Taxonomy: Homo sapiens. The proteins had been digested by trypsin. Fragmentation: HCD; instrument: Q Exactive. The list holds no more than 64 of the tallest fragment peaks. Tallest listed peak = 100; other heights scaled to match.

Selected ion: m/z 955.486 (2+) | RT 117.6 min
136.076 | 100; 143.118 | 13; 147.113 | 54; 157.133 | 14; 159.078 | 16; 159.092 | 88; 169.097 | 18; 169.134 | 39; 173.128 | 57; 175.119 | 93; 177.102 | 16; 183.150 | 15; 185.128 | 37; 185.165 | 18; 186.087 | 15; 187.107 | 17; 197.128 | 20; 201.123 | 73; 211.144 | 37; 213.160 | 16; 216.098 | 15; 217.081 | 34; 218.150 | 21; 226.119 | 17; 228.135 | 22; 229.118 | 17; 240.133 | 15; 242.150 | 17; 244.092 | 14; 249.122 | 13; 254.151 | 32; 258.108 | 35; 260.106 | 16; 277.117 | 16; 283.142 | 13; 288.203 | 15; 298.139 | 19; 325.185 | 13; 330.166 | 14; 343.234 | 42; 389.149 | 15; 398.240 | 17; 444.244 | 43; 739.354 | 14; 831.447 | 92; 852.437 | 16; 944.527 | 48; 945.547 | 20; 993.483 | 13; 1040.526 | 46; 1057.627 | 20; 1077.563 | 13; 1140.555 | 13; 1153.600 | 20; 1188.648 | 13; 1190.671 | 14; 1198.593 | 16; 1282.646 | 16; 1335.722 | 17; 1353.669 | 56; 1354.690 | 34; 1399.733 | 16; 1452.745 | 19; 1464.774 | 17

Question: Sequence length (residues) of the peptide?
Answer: 17 residues.

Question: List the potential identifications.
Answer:
  GASELVAELSTLYQC(+57.02)IR: 99%

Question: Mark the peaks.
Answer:
Imm-Y 136.076
y1 175.119
b3 216.098
y2 288.203
internal SEL 330.166
y5 739.354
y6 852.437
y8 1040.526
y9 1153.600
y10 1282.646
y11 1353.669
y12 1452.745

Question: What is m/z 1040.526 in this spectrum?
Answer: The ion observed at m/z 1040.526 is y8. It represents the last 8 residues (STLYQCIR), charge 1+.

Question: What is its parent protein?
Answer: Negative elongation factor C/D (NELFCD, Q8IXH7), residues 403 to 419.